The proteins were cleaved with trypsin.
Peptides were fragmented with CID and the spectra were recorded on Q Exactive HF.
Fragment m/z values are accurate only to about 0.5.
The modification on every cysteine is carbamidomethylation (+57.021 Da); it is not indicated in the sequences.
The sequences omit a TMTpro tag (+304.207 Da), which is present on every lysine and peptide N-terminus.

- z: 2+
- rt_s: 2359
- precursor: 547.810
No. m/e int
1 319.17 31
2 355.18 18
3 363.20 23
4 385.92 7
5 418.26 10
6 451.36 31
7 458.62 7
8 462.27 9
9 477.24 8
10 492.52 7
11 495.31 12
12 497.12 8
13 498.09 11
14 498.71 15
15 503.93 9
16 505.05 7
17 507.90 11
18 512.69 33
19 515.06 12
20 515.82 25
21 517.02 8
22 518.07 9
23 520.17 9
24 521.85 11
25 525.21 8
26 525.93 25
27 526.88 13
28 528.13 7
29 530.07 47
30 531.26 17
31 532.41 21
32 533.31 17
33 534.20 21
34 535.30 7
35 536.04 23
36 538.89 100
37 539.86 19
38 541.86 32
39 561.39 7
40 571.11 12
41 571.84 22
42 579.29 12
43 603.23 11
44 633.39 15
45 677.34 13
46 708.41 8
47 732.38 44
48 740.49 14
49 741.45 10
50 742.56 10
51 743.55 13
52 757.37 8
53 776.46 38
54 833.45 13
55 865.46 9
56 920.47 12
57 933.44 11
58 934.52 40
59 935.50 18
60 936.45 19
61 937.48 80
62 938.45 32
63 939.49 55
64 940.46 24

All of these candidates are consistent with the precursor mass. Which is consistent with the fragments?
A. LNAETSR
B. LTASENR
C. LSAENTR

Answer: A
Matched b and y ions per candidate: 9 for A, 4 for B and 4 for C.

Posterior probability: 0.98
Explained peaks: 363.20: y3, 418.26: b1, 532.41: b2, 538.89: precursor-H2O++, 603.23: b3, 677.34: y6, 732.38: b4, 833.45: b5, 920.47: b6